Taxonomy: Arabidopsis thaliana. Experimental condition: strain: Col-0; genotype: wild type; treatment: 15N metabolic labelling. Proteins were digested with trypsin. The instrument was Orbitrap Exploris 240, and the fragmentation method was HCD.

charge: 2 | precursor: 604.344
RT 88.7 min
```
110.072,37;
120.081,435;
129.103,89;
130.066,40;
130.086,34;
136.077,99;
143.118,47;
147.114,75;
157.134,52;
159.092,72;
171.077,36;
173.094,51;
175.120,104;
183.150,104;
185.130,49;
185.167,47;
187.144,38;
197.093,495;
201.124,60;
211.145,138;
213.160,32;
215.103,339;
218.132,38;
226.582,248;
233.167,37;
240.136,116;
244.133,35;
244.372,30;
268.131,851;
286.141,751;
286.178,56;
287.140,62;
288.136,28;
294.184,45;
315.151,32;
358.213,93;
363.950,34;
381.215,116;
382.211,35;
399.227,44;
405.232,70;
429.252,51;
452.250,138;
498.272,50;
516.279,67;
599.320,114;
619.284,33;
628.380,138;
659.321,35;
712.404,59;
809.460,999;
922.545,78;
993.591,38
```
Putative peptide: [Acetyl]-ATAIPLFASFK
Chance of being right: 99%
Theoretical neutral mass: 1206.6649 Da
Bonds covered: 9 of 10
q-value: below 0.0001
Interpreted peaks: 120.081 -> immonium F | 129.103 -> y1-H2O | 130.086 -> y1-NH3 | 147.114 -> y1 | 157.134 -> int(AI-CO) | 173.094 -> int(TA) | 183.150 -> int(IP-CO) | 185.130 -> int(AI) | 197.093 -> b2-H2O | 211.145 -> int(IP) | 215.103 -> b2 | 268.131 -> b3-H2O | 286.141 -> b3 | 286.178 -> int(TAI) | 294.184 -> y2 | 358.213 -> int(PLF) | 381.215 -> y3 | 399.227 -> b4 | 405.232 -> y7 2+ | 429.252 -> int(PLFA) | 452.250 -> y4 | 599.320 -> y5 | 712.404 -> y6 | 809.460 -> y7 | 922.545 -> y8 | 993.591 -> y9